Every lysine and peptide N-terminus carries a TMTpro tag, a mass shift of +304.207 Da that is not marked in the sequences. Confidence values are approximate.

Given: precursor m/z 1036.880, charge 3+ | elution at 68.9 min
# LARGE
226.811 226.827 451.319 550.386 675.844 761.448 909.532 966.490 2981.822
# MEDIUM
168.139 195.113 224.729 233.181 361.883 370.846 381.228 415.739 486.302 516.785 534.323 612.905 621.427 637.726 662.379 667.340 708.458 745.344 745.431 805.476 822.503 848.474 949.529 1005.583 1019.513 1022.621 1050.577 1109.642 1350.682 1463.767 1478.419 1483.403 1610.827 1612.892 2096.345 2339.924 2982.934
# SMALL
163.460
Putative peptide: AGTQVSTTGNEIFSSSQSLSNSAVK
Assignment confidence: secure, 99%
PTMs: only the fixed ones
Monoisotopic mass: 3107.6232 Da
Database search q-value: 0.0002
From protein: Chemotaxis protein (B9G79_03390, A0A1Z3N5B9)
Protein's organism: Bdellovibrio bacteriovorus
Ion assignments: 451.319 [y1]; 550.386 [y2]; 621.427 [y3]; 708.458 [y4]; 822.503 [y5]; 909.532 [y6]; 1022.621 [y7]; 1109.642 [y8]; 534.323 [b3]; 662.379 [b4]; 761.448 [b5]; 848.474 [b6]; 949.529 [b7]; 1050.577 [b8]; 1350.682 [b11]; 1463.767 [b12]; 1610.827 [b13]; 805.476 [y5-NH3]; 1005.583 [y7-NH3]

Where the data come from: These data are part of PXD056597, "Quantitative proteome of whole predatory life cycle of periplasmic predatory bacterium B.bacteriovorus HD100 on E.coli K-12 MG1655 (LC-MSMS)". Organism of origin: Bdellovibrio bacteriovorus HD100. Sample conditions: strain: HD100 and K-12 MG1655; material: cell pellet; genotype: wild type; medium: Ca/HEPES buffer. Enzymatic digestion was performed using trypsin. Spectrometer: Orbitrap Fusion Lumos.